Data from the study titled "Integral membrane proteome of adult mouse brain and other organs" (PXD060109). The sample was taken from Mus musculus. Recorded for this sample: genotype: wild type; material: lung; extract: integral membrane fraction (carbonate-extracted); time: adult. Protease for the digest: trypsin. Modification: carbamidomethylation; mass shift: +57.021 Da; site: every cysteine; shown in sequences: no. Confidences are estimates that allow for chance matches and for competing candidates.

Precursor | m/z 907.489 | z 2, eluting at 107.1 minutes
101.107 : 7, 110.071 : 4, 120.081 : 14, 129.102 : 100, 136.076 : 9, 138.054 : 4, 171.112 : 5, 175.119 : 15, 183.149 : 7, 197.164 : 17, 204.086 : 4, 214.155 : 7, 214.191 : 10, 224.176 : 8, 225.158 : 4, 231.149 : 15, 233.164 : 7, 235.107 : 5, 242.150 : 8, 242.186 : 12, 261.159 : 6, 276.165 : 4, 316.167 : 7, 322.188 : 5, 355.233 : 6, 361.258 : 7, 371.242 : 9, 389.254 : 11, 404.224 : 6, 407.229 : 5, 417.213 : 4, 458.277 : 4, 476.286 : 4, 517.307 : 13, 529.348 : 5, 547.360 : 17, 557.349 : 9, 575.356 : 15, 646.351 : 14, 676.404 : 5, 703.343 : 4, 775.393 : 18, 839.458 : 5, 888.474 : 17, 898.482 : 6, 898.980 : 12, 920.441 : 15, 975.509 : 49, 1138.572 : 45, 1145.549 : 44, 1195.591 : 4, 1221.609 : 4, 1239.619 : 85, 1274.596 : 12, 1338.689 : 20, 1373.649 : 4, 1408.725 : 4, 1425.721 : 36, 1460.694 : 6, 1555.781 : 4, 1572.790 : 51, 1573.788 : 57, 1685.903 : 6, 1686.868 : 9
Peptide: KIFSVTYSLEELQTR
Assignment confidence: 0.99
PTMs: none
Molecular formula: C82H132N20O26
Calculated monoisotopic mass: 1812.9622 Da
Matched intensity: 68%
Backbone bonds with an ion: 13 of 14
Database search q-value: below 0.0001
Precursor neutral mass: 1812.963 Da
Residues the ladder does not order: K1-I2
Peak labels:
101.107,a1
120.081,imm F
136.076,imm Y
175.119,y1
214.155,int LQ-28
214.191,a2
224.176,b2-18
225.158,b2-17
233.164,int IF-28
235.107,int FS
242.150,int LQ
242.186,b2
261.159,int IF
276.165,y2
361.258,a3
371.242,b3-18
389.254,b3
404.224,y3
458.277,b4-18
476.286,b4
517.307,y4
547.360,a5
557.349,b5-18
575.356,b5
646.351,y5
676.404,b6
775.393,y6
839.458,b7
888.474,y7
898.482,precursor-18(2+)
898.980,precursor-17(2+)
975.509,y8
1138.572,y9
1221.609,y10-18
1239.619,y10
1338.689,y11
1425.721,y12
1572.790,y13
1573.788,y13 isotope